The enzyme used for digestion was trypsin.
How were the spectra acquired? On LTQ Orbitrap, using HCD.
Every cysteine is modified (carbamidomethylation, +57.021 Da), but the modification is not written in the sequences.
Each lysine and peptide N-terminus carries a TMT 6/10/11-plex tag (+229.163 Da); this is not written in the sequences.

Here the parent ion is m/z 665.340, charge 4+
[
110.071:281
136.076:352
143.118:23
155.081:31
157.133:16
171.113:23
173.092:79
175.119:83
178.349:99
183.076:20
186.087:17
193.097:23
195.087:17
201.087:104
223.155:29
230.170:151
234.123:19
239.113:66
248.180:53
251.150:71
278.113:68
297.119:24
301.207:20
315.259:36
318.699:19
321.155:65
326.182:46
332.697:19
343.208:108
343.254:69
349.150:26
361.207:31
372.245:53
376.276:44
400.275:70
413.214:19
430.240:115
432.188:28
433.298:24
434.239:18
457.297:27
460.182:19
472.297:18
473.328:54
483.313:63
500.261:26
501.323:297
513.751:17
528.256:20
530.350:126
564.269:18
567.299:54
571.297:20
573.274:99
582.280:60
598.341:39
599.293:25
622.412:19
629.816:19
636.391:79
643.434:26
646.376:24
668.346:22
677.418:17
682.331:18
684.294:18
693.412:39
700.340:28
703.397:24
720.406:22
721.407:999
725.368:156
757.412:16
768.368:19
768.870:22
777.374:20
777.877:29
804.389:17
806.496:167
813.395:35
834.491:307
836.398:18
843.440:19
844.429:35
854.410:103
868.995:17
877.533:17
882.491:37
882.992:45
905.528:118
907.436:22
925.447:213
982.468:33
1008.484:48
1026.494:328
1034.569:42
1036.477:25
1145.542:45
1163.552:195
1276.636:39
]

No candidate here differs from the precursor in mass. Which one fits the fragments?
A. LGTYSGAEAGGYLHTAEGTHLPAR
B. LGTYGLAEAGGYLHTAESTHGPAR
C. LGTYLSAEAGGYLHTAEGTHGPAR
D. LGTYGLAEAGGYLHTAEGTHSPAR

Option: D; peptide: LGTYGLAEAGGYLHTAEGTHSPAR. For the b and y ions, the match counts are 6 for A, 18 for B, 5 for C and 21 for D.

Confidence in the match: very strong
Fragment assignments:
  175.119 y1
  343.208 y3
  430.240 y4
  567.299 y5
  668.346 y6
  725.368 y7
  854.410 y8
  925.447 y9
  1026.494 y10
  513.751 y10^2
  1163.552 y11
  582.280 y11^2
  1276.636 y12
  777.374 y15^2
  343.254 b1
  400.275 b2
  501.323 b3
  721.407 b5
  834.491 b6
  905.528 b7
  1034.569 b8
  326.182 y3-17
  413.214 y4-17
  836.398 y8-18
  907.436 y9-18
  1008.484 y10-18
  1145.542 y11-18
  573.274 y11-18^2
  629.816 y12-18^2
  768.368 y15-18^2
  483.313 b3-18
  646.376 b4-18
  703.397 b5-18
  315.259 a1
  473.328 a3
  693.412 a5
  806.496 a6
  877.533 a7
  143.118 GL-28 internal
  155.081 TA-18 internal
  171.113 GL internal
  173.092 TA internal
  183.076 AE-18 internal
  186.087 AGG internal
  201.087 AE internal
  223.155 LH-28 internal
  239.113 HT internal
  251.150 LH internal
  278.113 GGY internal
  349.150 AGGY internal
  110.071 immonium H
  136.076 immonium Y
  230.170 whole tag
  768.870 y15-18^2 isotope
  777.877 y15^2 isotope